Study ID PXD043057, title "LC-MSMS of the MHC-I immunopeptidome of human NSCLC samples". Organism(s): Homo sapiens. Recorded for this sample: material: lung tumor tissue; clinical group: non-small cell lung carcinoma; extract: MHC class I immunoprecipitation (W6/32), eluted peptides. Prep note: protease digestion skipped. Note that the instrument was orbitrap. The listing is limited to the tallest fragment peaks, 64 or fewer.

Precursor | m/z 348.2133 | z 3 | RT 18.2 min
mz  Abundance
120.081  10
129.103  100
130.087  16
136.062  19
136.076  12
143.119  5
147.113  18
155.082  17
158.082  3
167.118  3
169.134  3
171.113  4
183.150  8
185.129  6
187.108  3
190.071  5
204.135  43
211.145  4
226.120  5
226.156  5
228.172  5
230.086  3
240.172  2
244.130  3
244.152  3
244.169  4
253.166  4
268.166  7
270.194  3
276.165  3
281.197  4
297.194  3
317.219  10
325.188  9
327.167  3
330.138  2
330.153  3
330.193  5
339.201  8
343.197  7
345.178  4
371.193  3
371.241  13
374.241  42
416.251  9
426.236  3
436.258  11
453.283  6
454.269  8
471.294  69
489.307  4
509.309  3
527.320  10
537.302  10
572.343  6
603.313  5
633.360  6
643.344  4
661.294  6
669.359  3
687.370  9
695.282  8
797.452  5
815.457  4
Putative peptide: KVKDTPGLGK
Assignment confidence: 99%
Chemical formula: C46H83N13O14; Theoretical neutral mass: 1041.6182 Da; Bonds covered: 8 of 9; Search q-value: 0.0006; Protein: Kinesin-like protein KIF26B (KIF26B, Q2KJY2); Location: 441-450; Protein's organism: Homo sapiens; Measured neutral mass: 1041.618 Da; Order not fixed by the main ion series: K1-V2
Peaks accounted for:
mz,ion
129.103,y1-H2O
130.087,y1-NH3
143.119,int. GL-CO
147.113,y1
155.082,int. PG
171.113,int. GL
187.108,y2-NH3
204.135,y2
211.145,b2-NH3
228.172,b2
244.130,int. KD
268.166,int. PGL
317.219,y3
325.188,int. PGLG
327.167,int. KDT-H2O
343.197,int. VKD
345.178,int. KDT
374.241,y4
453.283,b4-H2O
454.269,b4-NH3
471.294,b4
572.343,b5
669.359,y7-H2O
687.370,y7
797.452,y8-H2O
815.457,y8